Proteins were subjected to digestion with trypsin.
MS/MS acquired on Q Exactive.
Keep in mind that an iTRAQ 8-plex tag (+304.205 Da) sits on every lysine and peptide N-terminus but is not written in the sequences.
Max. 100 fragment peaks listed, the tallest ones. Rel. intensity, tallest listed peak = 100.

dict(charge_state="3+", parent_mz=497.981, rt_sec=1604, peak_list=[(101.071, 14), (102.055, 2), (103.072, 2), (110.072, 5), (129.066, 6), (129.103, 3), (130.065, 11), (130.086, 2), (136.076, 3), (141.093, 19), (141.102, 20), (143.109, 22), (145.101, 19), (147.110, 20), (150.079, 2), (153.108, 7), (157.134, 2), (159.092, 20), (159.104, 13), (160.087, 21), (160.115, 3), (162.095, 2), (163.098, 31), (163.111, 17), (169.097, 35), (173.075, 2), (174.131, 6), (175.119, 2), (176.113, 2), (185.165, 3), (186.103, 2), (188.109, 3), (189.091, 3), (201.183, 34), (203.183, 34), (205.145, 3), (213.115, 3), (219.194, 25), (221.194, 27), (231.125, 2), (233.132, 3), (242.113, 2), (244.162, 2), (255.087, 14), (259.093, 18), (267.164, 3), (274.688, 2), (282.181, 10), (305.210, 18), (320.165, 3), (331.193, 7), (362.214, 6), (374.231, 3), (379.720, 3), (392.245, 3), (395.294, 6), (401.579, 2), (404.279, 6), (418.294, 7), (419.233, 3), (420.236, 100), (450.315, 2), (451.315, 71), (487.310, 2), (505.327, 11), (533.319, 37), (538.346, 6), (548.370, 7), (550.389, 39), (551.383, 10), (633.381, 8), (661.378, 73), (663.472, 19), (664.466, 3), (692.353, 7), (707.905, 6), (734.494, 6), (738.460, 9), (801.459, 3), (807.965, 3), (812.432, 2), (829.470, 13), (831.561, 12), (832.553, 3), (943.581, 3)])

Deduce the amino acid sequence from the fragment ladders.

Charge 3+ and m/z 497.981 put the neutral mass of the precursor at 1490.921 Da.

y series, reading in from the C-terminus, initial value water plus a proton (19.018):
y1 451.315: +432.297 = K(+304.21)
y2 550.389: +99.074 = V
y3 663.472: +113.083 = L/I
y4 734.494: +71.022 = A
y5 831.561: +97.067 = P
Beyond the last y ion, up to the whole peptide (MH+): 660.37 = a stretch that the mass alone does not identify

b series, read from the N-terminus, beginning at a proton (1.007):
b1 420.236: +419.229 = a gap consistent with D, after taking off the terminal +304.21
b2 533.319: +113.083 = L/I
b3 661.378: +128.059 = Q
b5 829.470: +168.092 = a gap, perhaps A + P
Remaining mass between the last b ion and MH+ - H2O: 644.45 = a stretch that the mass alone does not identify

Together the steps give (419.229 Da)LQPALVK, with each open stretch written as its mass. Leu and Ile weigh the same, so both are written L.

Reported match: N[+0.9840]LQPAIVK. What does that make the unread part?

Gap 419.229 -> [+304.2054]-N[+0.9840] (419.232)
Its calculated mass is 1490.928 Da, and the precursor gives 1490.921.

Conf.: firm
Peak identities: 451.315 y1, 550.389 y2, 663.472 y3, 734.494 y4, 831.561 y5, 420.236 b1, 533.319 b2, 661.378 b3, 829.470 b5, 812.432 b5-17, 392.245 a1, 505.327 a2, 633.381 a3, 282.181 internal PAI, 101.071 imm Q, 305.210 whole tag